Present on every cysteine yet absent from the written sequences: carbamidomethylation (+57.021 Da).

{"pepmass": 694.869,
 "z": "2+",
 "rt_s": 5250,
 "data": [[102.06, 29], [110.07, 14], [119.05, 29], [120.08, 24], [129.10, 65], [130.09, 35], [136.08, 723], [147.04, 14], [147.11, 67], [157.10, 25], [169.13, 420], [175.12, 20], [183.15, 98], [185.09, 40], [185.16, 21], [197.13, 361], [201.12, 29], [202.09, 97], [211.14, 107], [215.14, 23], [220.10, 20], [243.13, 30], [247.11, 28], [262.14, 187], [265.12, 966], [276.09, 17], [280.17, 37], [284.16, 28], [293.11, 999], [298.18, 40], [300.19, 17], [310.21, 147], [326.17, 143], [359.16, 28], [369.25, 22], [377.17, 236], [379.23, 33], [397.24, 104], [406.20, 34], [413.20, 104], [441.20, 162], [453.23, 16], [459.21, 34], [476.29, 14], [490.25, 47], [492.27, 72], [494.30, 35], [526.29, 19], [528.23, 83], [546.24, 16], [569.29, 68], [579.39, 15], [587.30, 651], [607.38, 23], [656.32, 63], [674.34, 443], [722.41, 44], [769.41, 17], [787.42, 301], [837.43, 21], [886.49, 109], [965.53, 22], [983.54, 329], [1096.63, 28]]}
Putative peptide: YELPVISPIDDK [high]
Calculated mass: 1387.7235 Da; Matched intensity: 92%; Backbone bonds with an ion: 10 of 11
Ion assignments: immonium E = 102.06; y1-H2O = 129.10; y1-NH3 = 130.09; immonium Y = 136.08; y1 = 147.11; internal SP-CO = 157.10; internal PV-CO = 169.13; internal LP-CO = 183.15; internal SP = 185.09; internal PV = 197.13; internal IS = 201.12; internal LP = 211.14; internal EL-CO = 215.14; internal EL = 243.13; y2 = 262.14; a2 = 265.12; internal ISP-H2O = 280.17; b2 = 293.11; internal ISP = 298.18; internal VIS = 300.19; internal LPV = 310.21; internal PID = 326.17; y3-H2O = 359.16; y3 = 377.17; internal PVIS = 397.24; b3 = 406.20; internal SPID = 413.20; internal PIDD = 441.20; y4 = 490.25; y9^2 = 492.27; internal PVISP = 494.30; y5-H2O = 569.29; y5 = 587.30; internal PVISPI = 607.38; y6-H2O = 656.32; y6 = 674.34; y7-H2O = 769.41; y7 = 787.42; y8 = 886.49; y9-H2O = 965.53; y9 = 983.54; y10 = 1096.63

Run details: Taxonomy: Staphylococcus aureus. Sample conditions: strain: SA191REV (sequence type 239); material: cells; medium: LB. Proteins were proteolysed with trypsin. Instrument = Q Exactive HF.